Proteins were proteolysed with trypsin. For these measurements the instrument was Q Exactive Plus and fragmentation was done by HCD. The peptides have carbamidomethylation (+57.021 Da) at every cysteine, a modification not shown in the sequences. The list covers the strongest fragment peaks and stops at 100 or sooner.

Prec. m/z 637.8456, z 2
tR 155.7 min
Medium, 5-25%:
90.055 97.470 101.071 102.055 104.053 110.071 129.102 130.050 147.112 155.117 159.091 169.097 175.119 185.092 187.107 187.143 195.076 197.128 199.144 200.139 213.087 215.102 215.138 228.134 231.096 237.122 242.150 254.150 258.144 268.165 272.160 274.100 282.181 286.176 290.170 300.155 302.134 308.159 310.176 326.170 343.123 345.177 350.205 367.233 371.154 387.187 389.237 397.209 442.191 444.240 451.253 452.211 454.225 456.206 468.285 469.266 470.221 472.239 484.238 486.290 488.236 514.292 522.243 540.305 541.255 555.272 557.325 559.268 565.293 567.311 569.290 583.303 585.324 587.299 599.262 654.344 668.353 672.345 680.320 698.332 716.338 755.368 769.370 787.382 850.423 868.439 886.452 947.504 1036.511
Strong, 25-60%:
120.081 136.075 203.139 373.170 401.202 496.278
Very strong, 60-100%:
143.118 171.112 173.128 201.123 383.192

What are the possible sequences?
GLETIASDVVSLA
Confidence: 0.99

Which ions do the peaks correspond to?
90.055 = y1, 102.055 = immonium E, 143.118 = a2, 171.112 = b2, 203.139 = y2, 268.165 = internal TIA-H2O, 272.160 = a3, 274.100 = internal ASD, 286.176 = internal TIA, 290.170 = y3, 300.155 = b3, 302.134 = internal SDV, 373.170 = internal ASDV, 383.192 = b4-H2O, 387.187 = internal IASD, 389.237 = y4, 401.202 = b4, 486.290 = a5, 496.278 = b5-H2O, 514.292 = b5, 557.325 = a6, 567.311 = b6-H2O, 585.324 = b6, 654.344 = b7-H2O, 769.370 = b8-H2O, 787.382 = b8, 868.439 = b9-H2O, 886.452 = b9